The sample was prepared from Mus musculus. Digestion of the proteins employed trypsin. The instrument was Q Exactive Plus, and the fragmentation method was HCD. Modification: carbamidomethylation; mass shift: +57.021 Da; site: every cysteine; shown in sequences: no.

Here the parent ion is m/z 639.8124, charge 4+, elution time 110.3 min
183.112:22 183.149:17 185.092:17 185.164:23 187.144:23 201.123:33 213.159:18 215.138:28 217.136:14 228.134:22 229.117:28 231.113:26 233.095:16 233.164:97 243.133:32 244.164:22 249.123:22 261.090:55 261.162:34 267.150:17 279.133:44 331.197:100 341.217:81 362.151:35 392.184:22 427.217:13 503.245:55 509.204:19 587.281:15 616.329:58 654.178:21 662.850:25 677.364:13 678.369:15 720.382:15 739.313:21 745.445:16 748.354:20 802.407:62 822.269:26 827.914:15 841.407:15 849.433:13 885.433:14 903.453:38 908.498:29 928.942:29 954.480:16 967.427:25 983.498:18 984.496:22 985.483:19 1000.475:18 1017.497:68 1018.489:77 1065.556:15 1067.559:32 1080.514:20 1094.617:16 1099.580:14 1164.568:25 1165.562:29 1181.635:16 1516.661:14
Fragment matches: y2 +PK at 244.164 | y3 +P at 341.217 | y7 at 849.433 | y9 +HL at 1099.580 | y11^2 +PQ at 662.850 | y14^2 +SEN at 827.914 | y15^2 +D at 885.433 | y16^2 +S at 928.942 | y17^2 +L at 985.483 | y20^2 +LNM at 1164.568 | b2 +LD at 229.117 | b5 +LNM at 587.281 | a2 at 201.123
Hits:
1) LDLNMLSDSENPQHLELHEPPK | fairly high
Elemental formula: C110H174N30O38S | Precursor error: -4.7 ppm | Bond coverage: 10 of 21 | Protein: Protein piccolo (Pclo, Q9QYX7) | Residues: 4516-4537 | Protein's organism: Mus musculus | Neutral mass: 2555.220 Da